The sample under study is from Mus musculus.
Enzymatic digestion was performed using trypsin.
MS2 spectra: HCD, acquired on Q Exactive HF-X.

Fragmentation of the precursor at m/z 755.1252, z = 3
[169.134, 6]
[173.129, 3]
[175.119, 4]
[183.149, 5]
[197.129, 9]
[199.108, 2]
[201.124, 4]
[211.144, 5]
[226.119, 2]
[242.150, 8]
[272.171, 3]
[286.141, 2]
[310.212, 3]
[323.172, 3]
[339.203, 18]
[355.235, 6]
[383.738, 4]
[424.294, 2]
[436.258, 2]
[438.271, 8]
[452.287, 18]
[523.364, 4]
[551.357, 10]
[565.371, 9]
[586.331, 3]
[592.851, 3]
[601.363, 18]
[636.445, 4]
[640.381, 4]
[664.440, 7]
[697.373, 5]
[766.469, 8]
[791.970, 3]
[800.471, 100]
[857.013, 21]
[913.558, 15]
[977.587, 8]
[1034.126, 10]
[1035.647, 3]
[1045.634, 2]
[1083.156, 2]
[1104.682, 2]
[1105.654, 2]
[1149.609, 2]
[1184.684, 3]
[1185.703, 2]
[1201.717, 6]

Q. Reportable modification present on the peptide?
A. No, nothing to report.

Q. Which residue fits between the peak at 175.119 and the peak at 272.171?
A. Gap 97.052: proline (P), residue mass 97.053.

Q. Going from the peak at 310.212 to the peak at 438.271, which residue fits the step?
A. The match is glutamine (Q): gap 128.059, residue mass 128.059.

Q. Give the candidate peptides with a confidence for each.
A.
  VPLQLIPTSLPPQIPAGLRPR 99%

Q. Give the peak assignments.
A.
| m/z | ion |
|---|---|
| 169.134 | a2 |
| 173.129 | internal-SL-CO |
| 175.119 | y1 |
| 183.149 | internal-PL-CO |
| 197.129 | b2 |
| 199.108 | internal-PT |
| 201.124 | internal-SL |
| 211.144 | internal-PL |
| 226.119 | internal-PQ |
| 242.150 | internal-LQ |
| 272.171 | y2 |
| 286.141 | internal-PTS |
| 310.212 | b3 |
| 323.172 | internal-PPQ |
| 339.203 | internal-PLQ |
| 355.235 | internal-LQL |
| 383.738 | y7++ |
| 436.258 | internal-LPPQ |
| 438.271 | b4 |
| 452.287 | internal-PLQL |
| 523.364 | a5 |
| 551.357 | b5 |
| 565.371 | internal-PLQLI |
| 592.851 | y11-NH3++ |
| 601.363 | y11++ |
| 636.445 | a6 |
| 664.440 | b6 |
| 766.469 | y7 |
| 800.471 | y15++ |
| 857.013 | y16++ |
| 913.558 | y17++ |
| 977.587 | y18++ |
| 1034.126 | y19++ |
| 1045.634 | b10-NH3 |
| 1184.684 | y11-NH3 |
| 1201.717 | y11 |